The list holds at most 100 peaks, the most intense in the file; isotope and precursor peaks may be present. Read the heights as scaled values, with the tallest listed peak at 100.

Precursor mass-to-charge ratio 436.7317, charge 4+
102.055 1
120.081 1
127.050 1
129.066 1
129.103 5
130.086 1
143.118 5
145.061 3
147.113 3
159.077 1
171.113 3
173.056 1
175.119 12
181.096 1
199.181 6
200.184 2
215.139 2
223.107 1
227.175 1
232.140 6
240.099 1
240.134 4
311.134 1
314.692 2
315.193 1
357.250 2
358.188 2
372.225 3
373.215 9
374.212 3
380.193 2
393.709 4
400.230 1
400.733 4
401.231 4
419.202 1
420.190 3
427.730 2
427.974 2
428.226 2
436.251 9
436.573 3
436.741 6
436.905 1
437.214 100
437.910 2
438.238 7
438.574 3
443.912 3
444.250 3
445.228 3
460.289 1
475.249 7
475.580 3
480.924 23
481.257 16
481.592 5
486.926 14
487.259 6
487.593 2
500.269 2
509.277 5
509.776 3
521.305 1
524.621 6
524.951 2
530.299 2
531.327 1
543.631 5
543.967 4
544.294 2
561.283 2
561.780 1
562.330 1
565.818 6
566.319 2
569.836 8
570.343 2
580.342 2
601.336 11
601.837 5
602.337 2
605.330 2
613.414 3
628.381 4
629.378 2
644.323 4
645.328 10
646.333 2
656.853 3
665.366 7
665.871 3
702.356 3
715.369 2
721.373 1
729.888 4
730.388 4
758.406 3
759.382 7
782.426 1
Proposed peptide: DGLEQALKEREKDGR - 0.99
PTMs: none
Molecular formula: C71H122N24O27
Theoretical neutral mass: 1742.8911 Da
Precursor mass error: +3.8 ppm
Explained intensity: 27%
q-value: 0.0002
From protein: Glycosyl transferase family 2 (Amuc_0499, B2UNW7)
Protein positions: 54-68
Explained peaks:
  175.12 y1
  232.14 y2
  445.23 y7++
  509.28 y8++
  565.82 y9++
  601.34 y10++
  665.37 y11++
  443.91 y11+++
  729.89 y12++
  486.93 y12+++
  524.62 y13+++
  543.63 y14+++
  173.06 b2
  500.27 y8-H2O++
  656.85 y11-NH3++
  721.37 y12-NH3++
  145.06 a2
  102.06 imm. E
  444.25 y11+++ 13C
  487.26 y12+++ 13C
  487.59 y12+++ 13C2
  509.78 y8++ 13C
  524.95 y13+++ 13C
  543.97 y14+++ 13C
  566.32 y9++ 13C
  601.84 y10++ 13C
  602.34 y10++ 13C2
  665.87 y11++ 13C
  730.39 y12++ 13C

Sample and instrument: The biological material was derived from Akkermansia muciniphila ATCC BAA-835. The sample: strain: MucT (ATCC BAA-835); material: cells; medium: basal medium; treatment: vehicle control; time: 12 h. Peptides were generated by digestion with trypsin. Which instrument and fragmentation? Orbitrap Exploris 480 and HCD.